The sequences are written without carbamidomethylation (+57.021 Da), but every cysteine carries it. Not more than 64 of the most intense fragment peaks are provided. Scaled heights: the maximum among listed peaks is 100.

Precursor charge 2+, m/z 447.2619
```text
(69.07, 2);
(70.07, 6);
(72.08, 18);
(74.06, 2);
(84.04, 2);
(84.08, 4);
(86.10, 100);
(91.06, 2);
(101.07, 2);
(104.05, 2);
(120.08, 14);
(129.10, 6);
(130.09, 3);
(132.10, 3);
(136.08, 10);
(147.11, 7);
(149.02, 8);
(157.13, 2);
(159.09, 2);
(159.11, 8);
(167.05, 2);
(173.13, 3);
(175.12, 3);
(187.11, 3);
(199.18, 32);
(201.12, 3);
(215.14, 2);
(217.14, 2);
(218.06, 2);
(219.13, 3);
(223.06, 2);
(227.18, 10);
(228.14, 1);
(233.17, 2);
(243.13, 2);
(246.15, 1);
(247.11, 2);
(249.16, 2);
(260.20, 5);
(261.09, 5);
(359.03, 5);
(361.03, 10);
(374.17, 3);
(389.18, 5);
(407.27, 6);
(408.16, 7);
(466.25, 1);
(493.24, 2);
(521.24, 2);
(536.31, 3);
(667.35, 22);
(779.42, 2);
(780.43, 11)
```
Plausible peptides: {"ILMEFLK": "50%", "LIMEFIK": "50%"}
Assigned peaks (best match): [(84.04, "immonium E-H2O"), (84.08, "immonium K-NH3"), (86.10, "immonium L/I"), (104.05, "immonium M"), (120.08, "immonium F"), (129.10, "y(1)-H2O"), (130.09, "y(1)-NH3"), (147.11, "y(1)"), (199.18, "a(2)"), (227.18, "b(2)"), (260.20, "y(2)"), (261.09, "int. ME"), (374.17, "int. LME"), (407.27, "y(3)"), (408.16, "int. MEF"), (521.24, "int. LMEF"), (536.31, "y(4)"), (667.35, "y(5)"), (780.43, "y(6)")]

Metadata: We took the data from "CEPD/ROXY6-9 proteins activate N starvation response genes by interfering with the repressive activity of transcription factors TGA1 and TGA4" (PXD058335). The sample originates from Arabidopsis thaliana. Recorded for this sample: strain: Col-0; material: root; treatment: biotin 150 µM, 1 h; extract: streptavidin pull-down of biotinylated proteins. Proteins were subjected to digestion with trypsin. Recorded on Q Exactive HF. The peak lists were processed by MaxQuant, which moves fragments of known charge to their 1+ m/z.